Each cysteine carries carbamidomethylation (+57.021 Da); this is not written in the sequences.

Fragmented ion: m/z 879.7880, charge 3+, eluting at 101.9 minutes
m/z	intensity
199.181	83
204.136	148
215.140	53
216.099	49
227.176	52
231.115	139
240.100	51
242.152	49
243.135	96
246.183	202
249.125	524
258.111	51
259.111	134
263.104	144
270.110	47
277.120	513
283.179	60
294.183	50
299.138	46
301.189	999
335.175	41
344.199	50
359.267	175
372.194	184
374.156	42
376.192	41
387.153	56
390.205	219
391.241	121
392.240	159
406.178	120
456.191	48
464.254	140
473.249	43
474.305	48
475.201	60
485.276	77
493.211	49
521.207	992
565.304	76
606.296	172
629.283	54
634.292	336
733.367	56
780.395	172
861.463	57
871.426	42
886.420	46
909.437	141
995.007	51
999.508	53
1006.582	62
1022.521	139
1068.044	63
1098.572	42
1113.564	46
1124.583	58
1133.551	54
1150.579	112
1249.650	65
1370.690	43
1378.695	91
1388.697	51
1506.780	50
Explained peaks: 199.181 is int LL-CO, 204.136 is y2, 215.140 is int LE-CO, 216.099 is int SQ, 227.176 is int LL, 240.100 is int EQ-H2O, 242.152 is int QL, 243.135 is int LE, 249.125 is a2, 258.111 is int EQ, 259.111 is b2-H2O, 277.120 is b2, 283.179 is y3-H2O, 301.189 is y3, 372.194 is b3-H2O, 387.153 is int EQE, 390.205 is b3, 464.254 is y4, 485.276 is b4-H2O, 565.304 is y5, 780.395 is y7, 871.426 is b7-H2O, 909.437 is y8, 995.007 is y17-NH3 2+, 1022.521 is y9, 1068.044 is y18 2+, 1113.564 is b9-H2O, 1124.583 is y19 2+, 1133.551 is y10-NH3, 1150.579 is y10, 1249.650 is y11, 1370.690 is b11-H2O, 1378.695 is y12, 1388.697 is b11, 1506.780 is y13
Sequence: EFLLEQEELKEVQLESQTYPGK (prob. 99%)
Monoisotopic mass: 2636.3221 Da | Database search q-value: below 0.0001 | Protein match: LDLR chaperone boca (101745690, A0A8R2AQU8) | Location: 150-171 | Residues whose order the peaks leave open: E1-F2, E5-L9, S16-Q17, G21-K22

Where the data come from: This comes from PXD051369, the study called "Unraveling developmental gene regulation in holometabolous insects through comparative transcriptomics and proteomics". Source organism: Bombyx mori. Sample conditions: material: whole animal; time: egg, freshly laid (white); stage: egg. Cleaved with trypsin. Peptides were fragmented with HCD and the spectra were recorded on Orbitrap Exploris 480.